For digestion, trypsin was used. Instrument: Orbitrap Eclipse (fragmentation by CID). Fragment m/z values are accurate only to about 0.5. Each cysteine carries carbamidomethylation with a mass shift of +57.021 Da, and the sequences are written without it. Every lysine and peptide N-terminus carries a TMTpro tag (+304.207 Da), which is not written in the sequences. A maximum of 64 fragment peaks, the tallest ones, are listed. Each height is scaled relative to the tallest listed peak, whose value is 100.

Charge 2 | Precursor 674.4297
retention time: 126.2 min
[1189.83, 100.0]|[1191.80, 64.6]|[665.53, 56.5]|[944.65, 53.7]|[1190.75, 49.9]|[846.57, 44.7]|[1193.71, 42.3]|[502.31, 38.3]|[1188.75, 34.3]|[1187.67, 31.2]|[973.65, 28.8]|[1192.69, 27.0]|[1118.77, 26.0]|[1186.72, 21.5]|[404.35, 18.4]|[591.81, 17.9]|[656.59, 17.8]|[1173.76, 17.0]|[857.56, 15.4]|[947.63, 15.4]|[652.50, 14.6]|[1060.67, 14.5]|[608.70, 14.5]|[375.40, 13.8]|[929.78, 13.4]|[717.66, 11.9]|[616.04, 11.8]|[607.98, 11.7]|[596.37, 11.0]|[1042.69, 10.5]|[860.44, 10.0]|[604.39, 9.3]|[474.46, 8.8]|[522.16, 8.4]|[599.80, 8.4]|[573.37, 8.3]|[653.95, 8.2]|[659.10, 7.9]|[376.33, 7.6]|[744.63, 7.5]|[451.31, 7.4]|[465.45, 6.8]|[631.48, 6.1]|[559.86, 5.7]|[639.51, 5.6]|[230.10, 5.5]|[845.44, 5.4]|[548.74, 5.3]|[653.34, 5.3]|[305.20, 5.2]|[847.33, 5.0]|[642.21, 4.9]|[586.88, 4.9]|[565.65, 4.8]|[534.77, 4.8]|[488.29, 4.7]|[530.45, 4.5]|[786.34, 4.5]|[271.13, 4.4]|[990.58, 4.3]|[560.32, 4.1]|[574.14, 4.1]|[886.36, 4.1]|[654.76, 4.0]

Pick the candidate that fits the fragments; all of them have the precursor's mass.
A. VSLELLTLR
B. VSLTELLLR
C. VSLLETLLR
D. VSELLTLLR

Final answer: C, VSLLETLLR.

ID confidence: 99%
Fragment ions: 502.31 -> y4, 631.48 -> y5, 744.63 -> y6, 857.56 -> y7, 944.65 -> y8, 404.35 -> b1, 604.39 -> b3, 717.66 -> b4, 846.57 -> b5, 947.63 -> b6, 1060.67 -> b7, 1173.76 -> b8, 271.13 -> y2-NH3, 1042.69 -> b7-H2O, 665.53 -> prec-H2O²⁺